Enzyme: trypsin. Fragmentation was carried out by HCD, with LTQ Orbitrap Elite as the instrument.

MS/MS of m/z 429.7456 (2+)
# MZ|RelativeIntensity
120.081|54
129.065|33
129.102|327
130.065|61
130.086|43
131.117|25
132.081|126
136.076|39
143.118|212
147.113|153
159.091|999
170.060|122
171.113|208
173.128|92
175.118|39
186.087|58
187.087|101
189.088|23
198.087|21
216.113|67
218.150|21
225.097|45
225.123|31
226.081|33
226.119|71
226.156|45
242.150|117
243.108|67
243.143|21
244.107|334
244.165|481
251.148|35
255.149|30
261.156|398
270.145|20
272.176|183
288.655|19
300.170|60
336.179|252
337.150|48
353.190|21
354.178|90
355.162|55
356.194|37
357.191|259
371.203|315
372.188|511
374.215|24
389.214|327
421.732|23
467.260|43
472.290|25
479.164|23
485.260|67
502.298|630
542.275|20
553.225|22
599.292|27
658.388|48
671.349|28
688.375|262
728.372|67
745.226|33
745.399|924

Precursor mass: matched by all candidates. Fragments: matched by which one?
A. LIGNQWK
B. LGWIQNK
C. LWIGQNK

B, sequence LGWIQNK.

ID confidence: firm
Peak identities: y1 = 147.11, y2 = 261.16, y3 = 389.21, y4 = 502.30, y5 = 688.38, y6 = 745.40, b2 = 171.11, b3 = 357.19, y1-H2O = 129.10, y1-NH3 = 130.09, y3-H2O = 371.20, y3-NH3 = 372.19, y4-NH3²⁺ = 243.14, y5-NH3 = 671.35, y5-NH3²⁺ = 336.18, y6-NH3 = 728.37, a2 = 143.12, GW-CO internal = 216.11, IQ internal = 242.15, QN internal = 243.11, GW internal = 244.11, WI-CO internal = 272.18, WI internal = 300.17, IQN internal = 356.19, WIQN internal = 542.28, imm(W) = 159.09